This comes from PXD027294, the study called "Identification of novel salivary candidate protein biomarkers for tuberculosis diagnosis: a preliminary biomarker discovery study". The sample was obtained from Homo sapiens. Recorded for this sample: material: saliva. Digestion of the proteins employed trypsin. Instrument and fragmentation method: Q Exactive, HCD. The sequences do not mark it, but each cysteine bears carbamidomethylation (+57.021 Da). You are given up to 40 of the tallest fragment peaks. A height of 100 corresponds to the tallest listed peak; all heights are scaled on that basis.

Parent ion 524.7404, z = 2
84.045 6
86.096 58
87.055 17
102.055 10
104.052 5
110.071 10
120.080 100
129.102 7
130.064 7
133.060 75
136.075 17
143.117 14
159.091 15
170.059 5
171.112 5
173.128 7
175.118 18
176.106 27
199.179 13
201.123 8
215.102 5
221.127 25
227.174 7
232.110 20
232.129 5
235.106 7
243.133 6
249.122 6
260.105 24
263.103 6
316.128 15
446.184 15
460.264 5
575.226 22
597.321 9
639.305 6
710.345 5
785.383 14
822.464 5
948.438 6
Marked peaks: 84.045 Imm-E-18 | 86.096 Imm-L/I | 87.055 Imm-N | 102.055 Imm-E | 133.060 y1 | 159.091 Imm-W | 215.102 y2-17 | 232.110 a2 | 232.129 y2 | 260.105 b2 | 446.184 b3 | 575.226 b4
Candidate peptides:
1. CVWEIEVN - near certain
Formula: C46H69N11O15S | Calculated mass: 1047.4695 Da | Bonds covered: 5 of 7 | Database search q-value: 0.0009 | Species: Homo sapiens | Precursor neutral mass: 1047.466 Da | Specificity: one end was not made by the enzyme | Residues whose order the peaks leave open: C1-V2, I5-E6